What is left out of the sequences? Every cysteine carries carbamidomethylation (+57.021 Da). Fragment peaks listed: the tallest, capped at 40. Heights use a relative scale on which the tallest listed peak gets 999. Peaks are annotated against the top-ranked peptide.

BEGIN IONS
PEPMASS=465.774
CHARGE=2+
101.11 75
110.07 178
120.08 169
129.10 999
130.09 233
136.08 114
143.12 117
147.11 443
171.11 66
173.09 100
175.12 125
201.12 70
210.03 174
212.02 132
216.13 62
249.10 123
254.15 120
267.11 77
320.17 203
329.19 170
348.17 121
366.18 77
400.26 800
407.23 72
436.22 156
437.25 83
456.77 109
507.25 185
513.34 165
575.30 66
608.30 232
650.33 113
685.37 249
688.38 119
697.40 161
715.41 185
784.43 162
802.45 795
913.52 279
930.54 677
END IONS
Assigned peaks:
mz,ion
147.11,y1
400.26,y4
513.34,y5
715.41,y6
802.45,y7
216.13,b2
685.37,b6
784.43,b7
129.10,y1-H2O
130.09,y1-NH3
101.11,a1
456.77,p-H2O²⁺
930.54,p
254.15,internal-PGV
Ranked matches:
- KSW[+15.9949]LPGVK 45%
- KSW[+15.9949]IPGVK 45%
Measured neutral mass: 929.533 Da

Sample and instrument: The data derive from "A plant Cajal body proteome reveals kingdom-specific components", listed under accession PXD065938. This sample is of Nicotiana benthamiana origin. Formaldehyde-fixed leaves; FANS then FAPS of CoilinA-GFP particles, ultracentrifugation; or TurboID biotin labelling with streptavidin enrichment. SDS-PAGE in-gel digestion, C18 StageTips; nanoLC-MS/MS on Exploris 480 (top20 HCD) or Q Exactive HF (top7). Conditions of this sample: material: leaf nuclear fractions and isolated Cajal bodies; extract: fluorescence-activated sorted nuclei and particles, crosslink reversed; method: label-free, Orbitrap Exploris 480, top20 HCD; pooled peak list. Protease: trypsin. Multiply charged fragments may be listed at their singly charged m/z, since the data were charge-deconvoluted.